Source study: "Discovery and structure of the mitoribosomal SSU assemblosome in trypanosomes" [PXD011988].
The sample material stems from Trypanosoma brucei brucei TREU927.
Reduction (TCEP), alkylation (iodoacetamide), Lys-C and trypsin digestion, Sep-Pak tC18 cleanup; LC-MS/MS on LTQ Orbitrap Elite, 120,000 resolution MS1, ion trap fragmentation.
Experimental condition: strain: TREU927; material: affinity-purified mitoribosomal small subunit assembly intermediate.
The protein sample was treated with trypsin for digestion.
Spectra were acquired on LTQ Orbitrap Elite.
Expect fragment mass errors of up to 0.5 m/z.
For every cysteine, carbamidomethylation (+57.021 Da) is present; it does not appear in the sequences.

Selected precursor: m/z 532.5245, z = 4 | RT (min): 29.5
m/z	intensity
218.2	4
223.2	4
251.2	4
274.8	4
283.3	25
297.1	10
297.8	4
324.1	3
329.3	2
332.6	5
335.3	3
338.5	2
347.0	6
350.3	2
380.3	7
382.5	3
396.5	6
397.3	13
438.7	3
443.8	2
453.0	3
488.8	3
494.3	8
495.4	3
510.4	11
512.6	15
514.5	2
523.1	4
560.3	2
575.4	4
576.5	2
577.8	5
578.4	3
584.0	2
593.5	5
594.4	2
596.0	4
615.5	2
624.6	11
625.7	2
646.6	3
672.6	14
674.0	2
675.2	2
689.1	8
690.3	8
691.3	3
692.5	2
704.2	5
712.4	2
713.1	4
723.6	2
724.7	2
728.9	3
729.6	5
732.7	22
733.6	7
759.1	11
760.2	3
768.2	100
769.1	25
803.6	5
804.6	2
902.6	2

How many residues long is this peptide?
The peptide has 20 residues.

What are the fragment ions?
283.3 -> b3+, 297.1 -> b6++, 380.3 -> b4-NH3+, 397.3 -> b4+, 494.3 -> b5+, 495.4 -> b5+ isotope, 512.6 -> y14+++, 575.4 -> b6-H2O+, 578.4 -> b12++, 593.5 -> b6+, 594.4 -> b6+ isotope, 596.0 -> y10++, 672.6 -> y6+, 732.7 -> y13++, 759.1 -> y14-H2O++, 768.2 -> y14++

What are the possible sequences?
KGPNPVAGDTAFHYFGHALK
Posterior probability: 99%
Could also be: -